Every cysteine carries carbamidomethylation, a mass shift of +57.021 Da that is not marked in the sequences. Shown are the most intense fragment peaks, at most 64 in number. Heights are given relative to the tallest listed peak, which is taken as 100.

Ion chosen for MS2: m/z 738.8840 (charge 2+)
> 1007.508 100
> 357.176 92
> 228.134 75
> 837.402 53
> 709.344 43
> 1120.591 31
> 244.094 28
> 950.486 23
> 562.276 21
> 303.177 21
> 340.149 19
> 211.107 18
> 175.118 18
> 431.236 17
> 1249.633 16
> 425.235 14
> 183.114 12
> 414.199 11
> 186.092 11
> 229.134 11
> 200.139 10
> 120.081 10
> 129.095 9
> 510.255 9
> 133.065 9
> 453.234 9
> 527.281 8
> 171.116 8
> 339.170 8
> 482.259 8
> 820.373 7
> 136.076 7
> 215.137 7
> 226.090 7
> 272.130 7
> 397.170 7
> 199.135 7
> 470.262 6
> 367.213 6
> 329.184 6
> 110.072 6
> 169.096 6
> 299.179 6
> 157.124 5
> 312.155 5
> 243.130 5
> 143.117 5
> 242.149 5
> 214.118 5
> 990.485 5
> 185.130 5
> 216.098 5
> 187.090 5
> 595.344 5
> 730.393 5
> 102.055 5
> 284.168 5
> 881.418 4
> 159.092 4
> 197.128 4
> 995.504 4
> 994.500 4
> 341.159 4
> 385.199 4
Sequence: LNELGLQFMQGAR (99%)
Modified residues: none; Elemental formula: C64H105N19O19S; Calculated monoisotopic mass: 1475.7555 Da; Precursor mass error: -1.4 ppm; Explained intensity: 75%; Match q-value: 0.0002; Protein's organism: Escherichia coli; Neutral mass: 1475.753 Da
Labelled peaks:
> 1007.508 100 "y9"
> 357.176 92 "b3"
> 228.134 75 "b2"
> 837.402 53 "y7"
> 709.344 43 "y6"
> 1120.591 31 "y10"
> 244.094 28 "int. NE"
> 950.486 23 "y8"
> 562.276 21 "y5"
> 303.177 21 "y3"
> 340.149 19 "b3-NH3"
> 211.107 18 "b2-NH3"
> 175.118 18 "y1"
> 431.236 17 "y4"
> 1249.633 16 "y11"
> 425.235 14 "unknown"
> 183.114 12 "unknown"
> 414.199 11 "int. NELG"
> 186.092 11 "unknown"
> 229.134 11 "unknown"
> 200.139 10 "a2"
> 120.081 10 "F immonium"
> 129.095 9 "unknown"
> 510.255 9 "b5-NH3"
> 133.065 9 "unknown"
> 453.234 9 "b4-NH3"
> 527.281 8 "b5"
> 171.116 8 "unknown"
> 339.170 8 "b3-H2O"
> 482.259 8 "unknown"
> 820.373 7 "y7-NH3"
> 136.076 7 "unknown"
> 215.137 7 "unknown"
> 226.090 7 "unknown"
> 272.130 7 "unknown"
> 397.170 7 "unknown"
> 199.135 7 "unknown"
> 470.262 6 "b4"
> 367.213 6 "unknown"
> 329.184 6 "a3"
> 110.072 6 "unknown"
> 169.096 6 "unknown"
> 299.179 6 "unknown"
> 157.124 5 "unknown"
> 312.155 5 "unknown"
> 243.130 5 "unknown"
> 143.117 5 "unknown"
> 242.149 5 "int. LQ"
> 214.118 5 "unknown"
> 990.485 5 "y9-NH3"
> 185.130 5 "unknown"
> 216.098 5 "int. NE-CO"
> 187.090 5 "unknown"
> 595.344 5 "unknown"
> 730.393 5 "unknown"
> 102.055 5 "E immonium"
> 284.168 5 "unknown"
> 881.418 4 "unknown"
> 159.092 4 "unknown"
> 197.128 4 "unknown"
> 995.504 4 "unknown"
> 994.500 4 "unknown"
> 341.159 4 "unknown"
> 385.199 4 "unknown"

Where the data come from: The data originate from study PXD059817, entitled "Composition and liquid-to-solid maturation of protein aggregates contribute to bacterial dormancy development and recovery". The biological material was derived from Escherichia coli. The proteins were cleaved with trypsin. The instrument in this experiment was Q Exactive HF.